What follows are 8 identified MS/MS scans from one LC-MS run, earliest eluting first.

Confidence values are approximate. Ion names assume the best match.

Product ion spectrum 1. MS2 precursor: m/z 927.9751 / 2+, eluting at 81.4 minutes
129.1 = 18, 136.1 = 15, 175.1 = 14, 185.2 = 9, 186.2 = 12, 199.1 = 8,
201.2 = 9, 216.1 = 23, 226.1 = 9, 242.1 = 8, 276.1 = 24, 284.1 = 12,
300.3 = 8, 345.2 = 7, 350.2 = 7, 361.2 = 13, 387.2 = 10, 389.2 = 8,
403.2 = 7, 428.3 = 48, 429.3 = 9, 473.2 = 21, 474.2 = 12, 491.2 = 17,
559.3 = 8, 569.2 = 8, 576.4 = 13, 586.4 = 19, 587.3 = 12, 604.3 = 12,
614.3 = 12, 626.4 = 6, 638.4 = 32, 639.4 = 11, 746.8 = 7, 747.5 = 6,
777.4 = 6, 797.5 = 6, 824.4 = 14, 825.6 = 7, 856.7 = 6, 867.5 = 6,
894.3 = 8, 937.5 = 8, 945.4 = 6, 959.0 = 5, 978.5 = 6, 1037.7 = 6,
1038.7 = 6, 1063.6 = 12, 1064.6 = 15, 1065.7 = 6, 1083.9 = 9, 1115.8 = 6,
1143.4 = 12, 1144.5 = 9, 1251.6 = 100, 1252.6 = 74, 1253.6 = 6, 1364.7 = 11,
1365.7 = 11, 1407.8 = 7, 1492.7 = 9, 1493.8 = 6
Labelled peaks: [(428.3, "y4"), (638.4, "y6 +PL"), (1251.6, "y12"), (626.4, "y12²⁺"), (1364.7, "y13 +L"), (1492.7, "y15 +GA"), (746.8, "y15²⁺"), (216.1, "b2 +SQ"), (491.2, "b5 +FGA"), (604.3, "b6 +L"), (129.1, "y1-H2O"), (199.1, "b2-NH3"), (345.2, "b3-H2O"), (403.2, "b4-NH3"), (473.2, "b5-H2O"), (586.4, "b6-H2O"), (429.3, "y4 iso1"), (639.4, "y6 iso1"), (1252.6, "y12 iso1"), (1365.7, "y13 iso1"), (1493.8, "y15 iso1")]
Putative IDs: {"SQFGALPADCNIPLPPSK": 0.90}

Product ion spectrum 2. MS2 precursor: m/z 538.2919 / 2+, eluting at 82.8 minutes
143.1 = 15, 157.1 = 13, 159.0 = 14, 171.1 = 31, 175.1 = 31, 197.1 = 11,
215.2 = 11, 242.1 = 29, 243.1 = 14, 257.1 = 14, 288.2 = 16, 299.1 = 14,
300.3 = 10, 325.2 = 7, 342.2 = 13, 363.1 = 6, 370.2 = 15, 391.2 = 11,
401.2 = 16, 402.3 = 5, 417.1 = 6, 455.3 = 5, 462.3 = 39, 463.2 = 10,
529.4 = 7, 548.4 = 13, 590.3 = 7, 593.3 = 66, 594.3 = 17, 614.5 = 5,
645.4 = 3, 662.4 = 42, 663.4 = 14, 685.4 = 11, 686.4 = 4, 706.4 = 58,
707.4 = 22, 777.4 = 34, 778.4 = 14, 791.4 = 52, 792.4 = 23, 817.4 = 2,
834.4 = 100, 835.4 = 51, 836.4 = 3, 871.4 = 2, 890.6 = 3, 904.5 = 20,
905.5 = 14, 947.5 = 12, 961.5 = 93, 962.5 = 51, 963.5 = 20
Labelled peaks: [(175.1, "y1 +R"), (288.2, "y2 +L"), (391.2, "y3 +C"), (462.3, "y4 +A"), (593.3, "y5 +M"), (706.4, "y6 +L"), (777.4, "y7 +A"), (834.4, "y8 +G"), (947.5, "y9 +L"), (242.1, "b3 +GAL"), (299.1, "b4 +G"), (370.2, "b5 +A"), (614.5, "b7 +LM"), (685.4, "b8 +A"), (157.1, "y1-H2O"), (817.4, "y8-NH3"), (342.2, "a5"), (455.3, "a6"), (529.4, "p-H2O²⁺"), (463.2, "y4 iso1"), (594.3, "y5 iso1"), (686.4, "b8 iso1"), (707.4, "y6 iso1"), (778.4, "y7 iso1"), (835.4, "y8 iso1")]
Putative IDs: {"GALGALMACLR": 0.90}

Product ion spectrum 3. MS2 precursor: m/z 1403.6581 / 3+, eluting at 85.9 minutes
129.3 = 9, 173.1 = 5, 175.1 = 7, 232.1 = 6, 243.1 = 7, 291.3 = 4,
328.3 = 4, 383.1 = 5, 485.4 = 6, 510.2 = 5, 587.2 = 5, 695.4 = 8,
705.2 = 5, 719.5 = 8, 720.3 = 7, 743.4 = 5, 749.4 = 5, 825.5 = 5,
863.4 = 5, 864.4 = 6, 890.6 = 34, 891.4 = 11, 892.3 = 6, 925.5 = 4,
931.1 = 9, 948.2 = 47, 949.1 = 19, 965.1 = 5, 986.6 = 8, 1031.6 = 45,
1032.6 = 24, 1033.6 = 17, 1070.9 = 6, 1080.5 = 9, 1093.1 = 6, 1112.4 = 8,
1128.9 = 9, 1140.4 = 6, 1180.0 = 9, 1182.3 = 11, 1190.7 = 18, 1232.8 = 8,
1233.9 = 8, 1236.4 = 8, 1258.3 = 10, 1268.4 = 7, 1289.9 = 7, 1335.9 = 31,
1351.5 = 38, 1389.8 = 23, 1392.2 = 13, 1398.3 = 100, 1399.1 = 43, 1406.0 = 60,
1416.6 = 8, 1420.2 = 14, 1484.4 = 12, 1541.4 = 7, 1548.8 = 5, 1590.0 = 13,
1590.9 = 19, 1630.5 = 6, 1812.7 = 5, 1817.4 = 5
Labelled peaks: [(175.1, "y1 +R"), (232.1, "y2 +G"), (173.1, "y3²⁺ +L"), (719.5, "y7"), (1031.6, "y10 +QLA"), (890.6, "y16²⁺"), (948.2, "y17²⁺ +D"), (1190.7, "y21²⁺"), (1484.4, "y26²⁺"), (1548.8, "y27²⁺ +E"), (1232.8, "y33³⁺"), (1351.5, "b24²⁺"), (1590.0, "b28²⁺"), (328.3, "y3-NH3"), (383.1, "b4-NH3"), (1812.7, "b17-NH3"), (1406.0, "b25-H2O²⁺"), (1032.6, "y10 iso1")]
Putative IDs: {"NLTANGVASREEEEISELQEDDRDQFSDQLASVGMLGR": 0.90}
Calculated monoisotopic mass: 4207.9564 Da

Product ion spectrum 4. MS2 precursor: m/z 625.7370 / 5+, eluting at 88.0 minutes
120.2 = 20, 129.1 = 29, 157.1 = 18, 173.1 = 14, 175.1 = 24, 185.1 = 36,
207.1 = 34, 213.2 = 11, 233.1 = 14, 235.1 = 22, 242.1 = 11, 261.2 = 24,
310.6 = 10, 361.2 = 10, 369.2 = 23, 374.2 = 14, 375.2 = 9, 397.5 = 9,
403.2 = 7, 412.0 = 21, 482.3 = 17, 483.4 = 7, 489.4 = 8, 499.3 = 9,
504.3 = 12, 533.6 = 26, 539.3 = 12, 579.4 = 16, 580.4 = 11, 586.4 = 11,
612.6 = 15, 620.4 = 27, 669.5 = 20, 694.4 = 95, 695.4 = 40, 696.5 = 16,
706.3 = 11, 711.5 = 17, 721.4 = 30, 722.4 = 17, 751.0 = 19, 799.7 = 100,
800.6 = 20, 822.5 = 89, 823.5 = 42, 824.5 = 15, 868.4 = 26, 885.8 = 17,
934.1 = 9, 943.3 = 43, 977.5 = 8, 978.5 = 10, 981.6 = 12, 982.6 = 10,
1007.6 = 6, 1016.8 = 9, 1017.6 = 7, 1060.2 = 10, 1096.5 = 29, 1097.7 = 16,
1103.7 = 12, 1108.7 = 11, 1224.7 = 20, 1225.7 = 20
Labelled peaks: [(175.1, "y1 +R"), (620.4, "y5"), (310.6, "y5²⁺"), (721.4, "y6 +T"), (361.2, "y6²⁺"), (868.4, "y7 +F"), (981.6, "y8 +L"), (1096.5, "y9 +D"), (1224.7, "y10 +K"), (751.0, "y12²⁺ +YI"), (799.7, "y13²⁺ +P"), (533.6, "y13³⁺"), (943.3, "y16²⁺ +DAT"), (1016.8, "y17²⁺ +F"), (1060.2, "y18²⁺ +S"), (1103.7, "y19²⁺ +S"), (213.2, "b2 +VI"), (369.2, "b3 +R"), (579.4, "b5 +PL"), (694.4, "b6 +D"), (822.5, "b7 +Q"), (412.0, "b7²⁺"), (157.1, "y1-H2O"), (499.3, "y4-H2O"), (1007.6, "y17-H2O²⁺"), (185.1, "a2"), (669.5, "y11²⁺ or b12-H2O²⁺"), (120.2, "immonium F"), (695.4, "b6 iso1"), (722.4, "y6 iso1"), (823.5, "b7 iso1"), (1097.7, "y9 iso1")]
Putative IDs: {"VIRPLDQPSSFDATPYIKDLFTCTIKR": 0.90}

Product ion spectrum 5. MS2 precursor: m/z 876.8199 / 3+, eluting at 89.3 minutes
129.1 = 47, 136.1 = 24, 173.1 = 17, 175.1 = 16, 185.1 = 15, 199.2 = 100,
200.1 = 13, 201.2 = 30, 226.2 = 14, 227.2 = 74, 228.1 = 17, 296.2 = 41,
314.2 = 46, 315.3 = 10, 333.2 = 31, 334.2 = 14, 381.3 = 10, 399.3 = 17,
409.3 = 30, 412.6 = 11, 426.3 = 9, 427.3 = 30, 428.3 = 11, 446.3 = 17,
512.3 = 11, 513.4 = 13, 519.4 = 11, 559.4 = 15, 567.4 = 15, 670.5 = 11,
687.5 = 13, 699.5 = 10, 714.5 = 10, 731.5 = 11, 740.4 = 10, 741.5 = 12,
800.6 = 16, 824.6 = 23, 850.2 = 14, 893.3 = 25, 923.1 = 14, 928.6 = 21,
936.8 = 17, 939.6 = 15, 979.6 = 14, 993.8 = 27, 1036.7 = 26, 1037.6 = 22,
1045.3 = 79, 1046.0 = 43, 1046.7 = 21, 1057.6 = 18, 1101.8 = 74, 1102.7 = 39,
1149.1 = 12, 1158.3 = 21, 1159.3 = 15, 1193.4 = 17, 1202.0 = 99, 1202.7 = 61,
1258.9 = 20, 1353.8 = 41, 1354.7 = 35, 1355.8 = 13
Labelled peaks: [(333.2, "y2 +WK"), (446.3, "y3 +L"), (559.4, "y4 +I"), (687.5, "y5 +Q"), (800.6, "y6 +L"), (928.6, "y7 +Q"), (1353.8, "y11"), (741.5, "y12²⁺ +K"), (893.3, "y15²⁺ +SSE"), (936.8, "y16²⁺ +S"), (993.8, "y17²⁺ +N"), (1045.3, "y18²⁺ +C"), (1101.8, "y19²⁺ +I"), (1158.3, "y20²⁺ +L"), (1202.0, "y21²⁺ +S"), (227.2, "b2 +IL"), (314.2, "b3 +S"), (427.3, "b4 +L"), (129.1, "y1-H2O"), (296.2, "b3-H2O"), (409.3, "b4-H2O"), (740.4, "b7-NH3"), (199.2, "a2"), (399.3, "a4"), (1149.1, "y20-H2O²⁺ or b21²⁺"), (1354.7, "y11 iso1")]
Putative IDs: {"ILSLICNSSSEKPTVQQLQILWK": 0.90}

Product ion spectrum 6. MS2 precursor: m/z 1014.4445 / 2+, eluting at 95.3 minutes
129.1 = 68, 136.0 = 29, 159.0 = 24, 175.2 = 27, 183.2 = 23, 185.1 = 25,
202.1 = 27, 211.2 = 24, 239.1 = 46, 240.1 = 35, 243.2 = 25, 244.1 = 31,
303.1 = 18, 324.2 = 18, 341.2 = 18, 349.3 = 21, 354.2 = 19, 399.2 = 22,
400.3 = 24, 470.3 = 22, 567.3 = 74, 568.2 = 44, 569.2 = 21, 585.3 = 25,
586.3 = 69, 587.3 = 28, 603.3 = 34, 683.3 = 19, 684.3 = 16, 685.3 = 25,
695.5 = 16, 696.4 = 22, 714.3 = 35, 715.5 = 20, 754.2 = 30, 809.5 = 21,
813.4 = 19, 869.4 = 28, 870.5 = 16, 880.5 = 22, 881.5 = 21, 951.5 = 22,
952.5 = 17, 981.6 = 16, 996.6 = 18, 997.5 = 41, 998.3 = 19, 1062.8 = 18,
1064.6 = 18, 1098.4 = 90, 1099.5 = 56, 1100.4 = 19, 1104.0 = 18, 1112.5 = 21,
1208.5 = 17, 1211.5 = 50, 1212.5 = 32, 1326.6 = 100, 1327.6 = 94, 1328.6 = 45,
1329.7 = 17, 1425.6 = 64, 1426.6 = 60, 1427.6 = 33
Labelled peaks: [(175.2, "y1 +R"), (349.3, "y3 +AC"), (754.2, "y6 +FEE"), (869.4, "y7 +D"), (997.5, "y8 +Q"), (1098.4, "y9 +T"), (1211.5, "y10 +I"), (1326.6, "y11 +D"), (1425.6, "y12 +V"), (202.1, "b2 +SN"), (303.1, "b3 +T"), (603.3, "b5 +NW"), (185.1, "b2-NH3"), (399.2, "b4-H2O"), (400.3, "b4-NH3"), (585.3, "b5-H2O"), (586.3, "b5-NH3"), (685.3, "b6-NH3"), (159.0, "immonium W"), (587.3, "b5-NH3 iso1"), (870.5, "y7 iso1"), (998.3, "y8 iso1"), (1099.5, "y9 iso1"), (1212.5, "y10 iso1"), (1327.6, "y11 iso1"), (1426.6, "y12 iso1")]
Putative IDs: {"SNTNWVDITQDFEEACR": 0.90}

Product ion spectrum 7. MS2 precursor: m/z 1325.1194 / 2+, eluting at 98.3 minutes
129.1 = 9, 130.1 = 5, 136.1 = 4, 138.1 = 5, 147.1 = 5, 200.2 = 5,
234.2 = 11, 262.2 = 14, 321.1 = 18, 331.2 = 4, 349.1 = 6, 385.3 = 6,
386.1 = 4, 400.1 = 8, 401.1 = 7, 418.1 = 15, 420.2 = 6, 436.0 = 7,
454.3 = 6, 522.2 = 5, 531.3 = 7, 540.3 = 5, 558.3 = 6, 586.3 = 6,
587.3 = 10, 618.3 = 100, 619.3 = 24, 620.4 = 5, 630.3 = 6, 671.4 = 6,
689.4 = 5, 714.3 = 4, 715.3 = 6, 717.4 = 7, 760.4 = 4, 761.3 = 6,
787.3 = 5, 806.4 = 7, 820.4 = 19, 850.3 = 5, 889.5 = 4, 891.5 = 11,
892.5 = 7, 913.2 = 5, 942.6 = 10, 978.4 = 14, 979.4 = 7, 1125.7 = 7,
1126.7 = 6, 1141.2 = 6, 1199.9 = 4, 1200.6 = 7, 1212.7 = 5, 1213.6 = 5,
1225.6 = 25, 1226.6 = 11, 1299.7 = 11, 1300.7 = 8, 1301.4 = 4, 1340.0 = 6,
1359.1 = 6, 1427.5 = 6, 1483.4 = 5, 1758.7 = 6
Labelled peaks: [(147.1, "y1 +K"), (234.2, "y2 +S"), (618.3, "y6"), (717.4, "y7 +V"), (820.4, "y8 +C"), (978.4, "y10 +SA"), (1125.7, "y11 +F"), (1212.7, "y12 +S"), (1299.7, "y13 +S"), (714.3, "y14²⁺ +Q"), (262.2, "b2 +NF"), (349.1, "b3 +S"), (129.1, "y1-H2O"), (806.4, "y16-H2O²⁺"), (331.2, "b3-H2O"), (418.1, "b4-H2O"), (531.3, "b5-H2O"), (689.4, "b7-H2O"), (760.4, "b8-H2O"), (761.3, "b8-NH3"), (321.1, "a3 or y3"), (891.5, "y9 or b9"), (979.4, "y10 iso1"), (1126.7, "y11 iso1"), (1213.6, "y12 iso1"), (1300.7, "y13 iso1")]
Putative IDs: {"NFSSISAALEDSQSSFSACVPSLSSK": 0.90}

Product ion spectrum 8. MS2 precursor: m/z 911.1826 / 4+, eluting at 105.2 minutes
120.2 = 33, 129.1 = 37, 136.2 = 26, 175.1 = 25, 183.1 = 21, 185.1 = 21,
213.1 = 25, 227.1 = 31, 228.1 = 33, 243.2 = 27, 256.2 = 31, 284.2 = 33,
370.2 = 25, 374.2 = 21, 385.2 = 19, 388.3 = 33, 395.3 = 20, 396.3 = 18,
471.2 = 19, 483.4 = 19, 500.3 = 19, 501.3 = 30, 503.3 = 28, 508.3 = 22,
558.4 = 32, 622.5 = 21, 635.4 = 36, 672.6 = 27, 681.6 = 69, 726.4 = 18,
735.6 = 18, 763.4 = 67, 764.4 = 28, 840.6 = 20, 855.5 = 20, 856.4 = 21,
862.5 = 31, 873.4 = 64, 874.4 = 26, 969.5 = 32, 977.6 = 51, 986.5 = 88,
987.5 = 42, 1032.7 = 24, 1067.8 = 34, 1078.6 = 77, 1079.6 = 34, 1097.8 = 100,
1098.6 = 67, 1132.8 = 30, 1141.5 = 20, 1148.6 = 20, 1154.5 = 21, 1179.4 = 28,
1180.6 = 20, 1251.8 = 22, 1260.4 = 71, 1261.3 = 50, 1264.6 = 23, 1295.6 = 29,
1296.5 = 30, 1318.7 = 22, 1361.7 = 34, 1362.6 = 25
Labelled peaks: [(175.1, "y1 +R"), (635.4, "y5"), (763.4, "y6 +Q"), (862.5, "y7 +V"), (977.6, "y8 +D"), (1078.6, "y9 +T"), (1264.6, "y10 +W"), (1361.7, "y11 +P"), (681.6, "y11²⁺"), (228.1, "b2 +QV"), (183.1, "b3²⁺ +H"), (726.4, "b6 +CEE"), (873.4, "b7 +F"), (986.5, "b8 +I"), (1067.8, "b17²⁺"), (856.4, "b7-NH3"), (855.5, "b7-H2O or b20³⁺"), (120.2, "immonium F"), (136.2, "immonium Y"), (764.4, "y6 iso1"), (874.4, "b7 iso1"), (987.5, "b8 iso1"), (1079.6, "y9 iso1"), (1362.6, "y11 iso1")]
Putative IDs: {"QVHCEEFIPEFEKQYPEFPWTDVQAEIFR": 0.90}

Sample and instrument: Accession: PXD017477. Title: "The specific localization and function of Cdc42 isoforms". In terms of species, the sample is from Homo sapiens. Recorded for this sample: strain: HEK; material: cell lysate; extract: GFP-Trap immunoprecipitation, on-bead trypsin/LysC digest; time: 2 days after transfection. Proteolysis: trypsin. Acquisition details: instrument Orbitrap Fusion, fragmentation HCD. Fragment tolerance: 0.5 m/z.